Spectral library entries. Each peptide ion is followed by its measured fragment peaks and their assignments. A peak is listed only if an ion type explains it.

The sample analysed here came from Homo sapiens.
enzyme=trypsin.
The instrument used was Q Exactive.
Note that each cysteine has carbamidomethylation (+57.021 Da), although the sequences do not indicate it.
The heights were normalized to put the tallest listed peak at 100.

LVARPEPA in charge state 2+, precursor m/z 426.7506
185.164 [48] a2
187.107 [39] y2
213.159 [10] b2
327.215 [2] int(VAR)
413.202 [5] y4
440.296 [4] b4
454.240 [14] int(ARPE)
569.302 [10] y5
638.395 [23] a6
640.339 [100] y6
666.389 [26] b6
739.411 [23] y7
How sure: 0.99

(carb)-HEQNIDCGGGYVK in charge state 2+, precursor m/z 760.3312
129.102 [38] y1-H2O
130.086 [32] y1-NH3
136.075 [61] immonium Y
147.113 [40] y1
153.077 [52] a1
172.072 [17] int(GGG)
181.072 [55] b1
246.181 [33] y2
310.114 [79] b2
409.243 [9] y3
421.146 [47] b3-NH3
466.263 [15] y4
523.286 [7] y5
535.188 [51] b4-NH3
580.308 [28] y6
648.273 [30] b5-NH3
740.338 [71] y7
751.817 [8] precursor-NH3 2+
763.299 [9] b6-NH3
855.368 [100] y8
968.452 [27] y9
1082.496 [71] y10
1094.392 [19] b10-NH3
1193.530 [51] y11-NH3
1210.547 [33] y11
1339.588 [35] y12
How sure: 0.90